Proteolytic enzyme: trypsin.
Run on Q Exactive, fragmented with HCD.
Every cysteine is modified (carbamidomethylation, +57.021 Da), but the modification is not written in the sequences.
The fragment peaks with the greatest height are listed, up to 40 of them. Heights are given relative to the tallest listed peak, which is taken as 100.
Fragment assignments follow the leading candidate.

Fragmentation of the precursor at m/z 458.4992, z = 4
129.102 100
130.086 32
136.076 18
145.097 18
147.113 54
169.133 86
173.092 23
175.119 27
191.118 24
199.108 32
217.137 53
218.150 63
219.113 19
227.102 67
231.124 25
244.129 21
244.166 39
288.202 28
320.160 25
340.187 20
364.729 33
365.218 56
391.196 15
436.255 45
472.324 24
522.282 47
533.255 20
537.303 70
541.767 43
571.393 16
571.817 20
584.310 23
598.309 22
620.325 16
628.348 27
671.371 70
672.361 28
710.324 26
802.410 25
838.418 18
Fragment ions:
147.113,y_1 +K
218.150,y_2 +A
365.218,y_3 +F
436.255,y_4 +A
537.303,y_5 +T
244.129,b_2 +KD
391.196,b_3 +F
541.767,b_9++
598.309,b_10++ +I
129.102,y_1-H2O
130.086,y_1-NH3
227.102,b_2-NH3
838.418,b_7-H2O
533.255,b_9-NH3++
320.160,internal TAF
340.187,internal PEI
Best candidate: KDFAEKHPEIVTAFAK
How sure: near certain, 99%
Formula: C85H131N21O24
Error: +0.1 ppm
Bond coverage: 9 of 15
Order not fixed by the main ion series: K1-D2, A4-E9